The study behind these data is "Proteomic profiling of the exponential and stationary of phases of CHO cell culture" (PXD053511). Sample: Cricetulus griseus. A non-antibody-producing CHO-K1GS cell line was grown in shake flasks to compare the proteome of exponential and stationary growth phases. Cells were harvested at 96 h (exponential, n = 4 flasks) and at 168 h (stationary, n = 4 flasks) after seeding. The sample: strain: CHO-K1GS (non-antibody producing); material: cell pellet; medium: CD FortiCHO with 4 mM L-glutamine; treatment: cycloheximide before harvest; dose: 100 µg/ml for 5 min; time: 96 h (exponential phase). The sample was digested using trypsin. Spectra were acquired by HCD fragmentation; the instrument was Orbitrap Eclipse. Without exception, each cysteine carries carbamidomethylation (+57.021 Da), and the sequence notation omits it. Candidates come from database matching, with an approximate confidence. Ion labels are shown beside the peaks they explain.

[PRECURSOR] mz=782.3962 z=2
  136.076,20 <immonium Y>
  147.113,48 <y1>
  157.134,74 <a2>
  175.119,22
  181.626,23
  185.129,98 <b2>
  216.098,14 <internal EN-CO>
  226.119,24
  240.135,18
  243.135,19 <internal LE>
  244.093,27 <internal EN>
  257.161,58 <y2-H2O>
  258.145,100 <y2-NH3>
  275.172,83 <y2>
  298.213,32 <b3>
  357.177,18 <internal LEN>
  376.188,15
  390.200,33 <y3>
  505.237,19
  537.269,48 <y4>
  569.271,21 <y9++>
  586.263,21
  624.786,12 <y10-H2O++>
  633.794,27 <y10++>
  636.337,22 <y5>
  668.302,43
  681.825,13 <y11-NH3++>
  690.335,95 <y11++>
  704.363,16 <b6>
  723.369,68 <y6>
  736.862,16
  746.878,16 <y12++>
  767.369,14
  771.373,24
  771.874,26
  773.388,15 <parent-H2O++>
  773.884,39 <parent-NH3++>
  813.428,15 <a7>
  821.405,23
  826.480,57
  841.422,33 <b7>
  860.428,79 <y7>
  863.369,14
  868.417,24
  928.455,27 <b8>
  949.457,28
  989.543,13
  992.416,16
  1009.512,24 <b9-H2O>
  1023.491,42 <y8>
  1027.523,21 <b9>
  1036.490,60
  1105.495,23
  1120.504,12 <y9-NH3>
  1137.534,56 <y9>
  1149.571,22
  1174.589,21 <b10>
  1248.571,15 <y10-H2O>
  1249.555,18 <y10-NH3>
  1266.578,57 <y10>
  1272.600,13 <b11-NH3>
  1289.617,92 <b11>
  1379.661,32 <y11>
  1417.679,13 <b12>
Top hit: ALLENYHSVFDQK, confident
Chemical formula: C71H106N18O22; Calculated monoisotopic mass: 1562.7729 Da; Precursor error: +3.2 ppm; Matched intensity: 74%; Bond coverage: 12 of 12; Precursor neutral mass: 1562.778 Da